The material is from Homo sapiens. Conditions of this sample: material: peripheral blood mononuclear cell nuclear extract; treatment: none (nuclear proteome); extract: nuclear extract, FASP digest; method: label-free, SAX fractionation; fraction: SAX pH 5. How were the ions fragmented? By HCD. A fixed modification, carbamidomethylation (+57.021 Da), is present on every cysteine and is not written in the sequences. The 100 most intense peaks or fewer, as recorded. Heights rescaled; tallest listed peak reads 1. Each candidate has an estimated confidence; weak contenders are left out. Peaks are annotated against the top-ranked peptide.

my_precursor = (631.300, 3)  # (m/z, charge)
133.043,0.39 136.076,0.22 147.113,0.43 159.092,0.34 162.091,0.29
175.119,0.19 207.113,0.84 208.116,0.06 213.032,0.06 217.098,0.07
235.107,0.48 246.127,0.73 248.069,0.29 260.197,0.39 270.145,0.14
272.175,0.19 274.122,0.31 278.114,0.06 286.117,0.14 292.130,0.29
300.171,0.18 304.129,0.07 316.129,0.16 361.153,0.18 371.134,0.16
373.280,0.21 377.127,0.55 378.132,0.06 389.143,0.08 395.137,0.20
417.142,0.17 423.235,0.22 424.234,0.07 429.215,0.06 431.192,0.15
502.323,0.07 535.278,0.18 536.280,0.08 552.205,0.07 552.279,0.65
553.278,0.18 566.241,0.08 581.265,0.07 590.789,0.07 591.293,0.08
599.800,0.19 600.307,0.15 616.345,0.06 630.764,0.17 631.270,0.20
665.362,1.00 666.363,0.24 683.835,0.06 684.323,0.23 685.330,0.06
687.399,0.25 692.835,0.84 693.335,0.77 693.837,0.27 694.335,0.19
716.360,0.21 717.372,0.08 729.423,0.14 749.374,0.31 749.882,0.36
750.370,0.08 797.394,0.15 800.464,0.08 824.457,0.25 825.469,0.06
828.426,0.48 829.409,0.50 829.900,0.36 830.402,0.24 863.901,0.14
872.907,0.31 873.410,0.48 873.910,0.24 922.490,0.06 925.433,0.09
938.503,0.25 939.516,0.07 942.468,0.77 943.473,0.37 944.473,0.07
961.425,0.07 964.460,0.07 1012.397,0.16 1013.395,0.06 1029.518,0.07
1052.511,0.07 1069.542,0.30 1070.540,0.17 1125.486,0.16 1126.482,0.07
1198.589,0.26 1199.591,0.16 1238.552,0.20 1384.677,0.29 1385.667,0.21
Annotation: C(cam) immonium = 133.04, y1 = 147.11, W immonium = 159.09, a2 = 207.11, a2 isotope = 208.12, b2-H2O = 217.10, b2 = 235.11, int CI-CO = 246.13, int SC = 248.07, y2 = 260.20, int IW-CO = 272.18, int CI = 274.12, int IW = 300.17, int WE = 316.13, int SCI = 361.15, y3 = 373.28, b3-H2O = 377.13, b3-H2O isotope = 378.13, b3 = 395.14, int IWE = 429.22, y4 = 502.32, y9 2+ = 535.28, y10-H2O 2+ = 590.79, y10-NH3 2+ = 591.29, y10 2+ = 599.80, y10 2+ isotope = 600.31, y11-H2O 2+ = 683.84, y11-NH3 2+ = 684.32, y6 = 687.40, y11 2+ = 692.84, y11 2+ isotope = 693.34, y11 2+ 2nd isotope = 693.84, y11 2+ 3rd isotope = 694.34, y12 2+ = 749.37, y12 2+ isotope = 749.88, y7 = 824.46, y13 2+ = 829.41, y14-H2O 2+ = 863.90, y14 2+ = 872.91, b14 2+ = 873.41, b14 2+ isotope = 873.91, y8 = 938.50, y9-NH3 = 1052.51, y9 = 1069.54, y9 isotope = 1070.54, y10 = 1198.59, y10 isotope = 1199.59, y11 = 1384.68
Matches:
1. FSCIWEMNHNAEILK: 99%
PTMs: only the fixed ones | Molecular formula: C84H126N22O24S2 | Taxon: Homo sapiens | Precursor neutral mass: 1890.878 Da